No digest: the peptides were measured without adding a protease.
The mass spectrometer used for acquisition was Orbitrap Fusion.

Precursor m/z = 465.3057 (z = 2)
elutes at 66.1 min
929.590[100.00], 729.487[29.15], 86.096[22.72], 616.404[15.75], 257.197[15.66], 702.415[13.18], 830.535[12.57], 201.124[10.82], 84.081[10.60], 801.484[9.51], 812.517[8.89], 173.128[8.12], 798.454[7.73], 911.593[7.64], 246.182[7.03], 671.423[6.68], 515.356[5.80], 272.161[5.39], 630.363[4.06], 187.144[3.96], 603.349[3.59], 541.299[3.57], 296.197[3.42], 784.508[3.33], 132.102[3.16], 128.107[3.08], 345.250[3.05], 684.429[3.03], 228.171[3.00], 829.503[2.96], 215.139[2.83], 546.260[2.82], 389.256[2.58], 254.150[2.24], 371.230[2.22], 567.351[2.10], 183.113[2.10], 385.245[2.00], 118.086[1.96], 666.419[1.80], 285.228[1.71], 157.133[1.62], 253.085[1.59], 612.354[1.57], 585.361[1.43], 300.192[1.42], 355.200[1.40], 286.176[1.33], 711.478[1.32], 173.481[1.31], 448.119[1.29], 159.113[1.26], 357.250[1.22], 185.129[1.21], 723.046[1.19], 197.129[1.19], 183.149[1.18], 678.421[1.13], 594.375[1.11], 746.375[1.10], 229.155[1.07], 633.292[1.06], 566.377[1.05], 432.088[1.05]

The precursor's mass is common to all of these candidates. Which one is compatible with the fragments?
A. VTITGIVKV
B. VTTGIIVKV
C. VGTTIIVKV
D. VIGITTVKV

Select A (VTITGIVKV).

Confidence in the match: confident
Fragment assignments: 729.487 is y7 | 86.096 is imm. L/I | 616.404 is y6 | 830.535 is y8 | 201.124 is b2 | 84.081 is imm. K-17 | 812.517 is b8 | 173.128 is a2 | 246.182 is y2 | 515.356 is y5 | 272.161 is int ITG | 296.197 is b3-18 | 345.250 is y3 | 684.429 is b7 | 228.171 is y2-18 | 254.150 is int ITG-18 | 371.230 is int TGIV | 567.351 is b6-18 | 183.113 is b2-18 | 385.245 is int ITGI | 118.086 is y1 | 666.419 is b7-18 | 585.361 is b6 | 300.192 is y6-17(2+) | 711.478 is y7-18 | 229.155 is y2-17
Likely interfering peptide: KLFPGSPAI (2+, m/z 465.28): 132.102 is y1 | 389.256 is b3 | 541.299 is y6 | 630.363 is b6 | 798.454 is b8